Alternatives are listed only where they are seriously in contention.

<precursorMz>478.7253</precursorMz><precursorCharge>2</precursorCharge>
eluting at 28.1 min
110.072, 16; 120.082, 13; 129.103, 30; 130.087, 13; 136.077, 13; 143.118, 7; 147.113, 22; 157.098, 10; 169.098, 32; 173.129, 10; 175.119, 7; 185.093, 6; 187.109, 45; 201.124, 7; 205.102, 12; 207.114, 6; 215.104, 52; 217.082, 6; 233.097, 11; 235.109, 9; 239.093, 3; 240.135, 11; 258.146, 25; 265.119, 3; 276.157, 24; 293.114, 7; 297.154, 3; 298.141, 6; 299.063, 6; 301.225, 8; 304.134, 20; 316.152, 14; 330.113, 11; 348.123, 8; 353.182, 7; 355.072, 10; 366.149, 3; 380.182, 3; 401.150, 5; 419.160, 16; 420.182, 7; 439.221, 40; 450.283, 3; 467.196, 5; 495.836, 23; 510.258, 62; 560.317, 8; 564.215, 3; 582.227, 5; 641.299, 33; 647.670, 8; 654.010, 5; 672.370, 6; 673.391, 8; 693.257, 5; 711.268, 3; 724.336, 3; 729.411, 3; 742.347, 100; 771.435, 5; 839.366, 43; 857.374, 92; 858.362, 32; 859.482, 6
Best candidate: VDTMAYEK 99%
Cleavages seen: 7 of 7; Protein: Secretoglobin family 1D member 1 (SCGB1D1, O95968); Position in protein: 66-73; Neutral mass: 955.436 Da; Order not fixed by the main ion series: none
Assignments:
y1-H2O: 129.103
y1-NH3: 130.087
imm. Y: 136.077
y1: 147.113
a2: 187.109
internal-TM-CO: 205.102
internal-AY-CO: 207.114
b2: 215.104
internal-DT: 217.082
internal-TM: 233.097
internal-AY: 235.109
y2-H2O: 258.146
internal-YE-CO: 265.119
y2: 276.157
internal-YE: 293.114
b3-H2O: 298.141
internal-TMA: 304.134
b3: 316.152
internal-DTM-H2O: 330.113
internal-DTM: 348.123
internal-MAY: 366.149
internal-DTMA: 419.160
y7-H2O++: 420.182
y3: 439.221
internal-TMAY: 467.196
y4: 510.258
y5: 641.299
y6-H2O: 724.336
y6: 742.347
y7-H2O: 839.366
y7: 857.374

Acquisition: The material is from Homo sapiens. The data were collected using HCD fragmentation.